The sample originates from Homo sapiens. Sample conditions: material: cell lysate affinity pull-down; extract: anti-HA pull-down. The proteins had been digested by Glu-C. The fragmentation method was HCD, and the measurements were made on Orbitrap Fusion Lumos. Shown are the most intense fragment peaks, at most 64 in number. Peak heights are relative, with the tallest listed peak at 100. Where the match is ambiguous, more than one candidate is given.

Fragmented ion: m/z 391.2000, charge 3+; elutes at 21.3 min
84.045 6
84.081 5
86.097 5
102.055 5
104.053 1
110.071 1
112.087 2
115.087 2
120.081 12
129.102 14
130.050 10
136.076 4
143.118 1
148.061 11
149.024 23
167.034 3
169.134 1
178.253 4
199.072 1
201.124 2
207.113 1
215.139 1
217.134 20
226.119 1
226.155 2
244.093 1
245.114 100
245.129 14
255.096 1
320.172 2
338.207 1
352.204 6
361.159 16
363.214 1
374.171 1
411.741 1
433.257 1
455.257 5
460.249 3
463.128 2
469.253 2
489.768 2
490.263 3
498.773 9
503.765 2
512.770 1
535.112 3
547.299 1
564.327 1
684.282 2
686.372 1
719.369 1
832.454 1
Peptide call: RYLNRFSSE
How sure: very high
Molecular formula: C51H78N16O16
Precursor error: +0.0 ppm
Matched intensity: 30%
Bonds covered: 6 of 8
From protein: Translation machinery-associated protein 16 (TMA16, Q96EY4)
Residues: 80-88
Observed mass: 1170.578 Da
Labelled peaks:
217.134 b3²⁺
120.081 F immonium
148.061 y1
130.050 y1-H2O
352.204 b5²⁺
84.045 E-H2O immonium
102.055 E immonium
86.097 L/I immonium
136.076 Y immonium
460.249 b7-H2O²⁺
503.765 b8-H2O²⁺
320.172 b2
469.253 b7²⁺
112.087 R-NH3 immonium
433.257 b3
512.770 b8²⁺
547.299 b4
832.454 b6-H2O
686.372 b5-NH3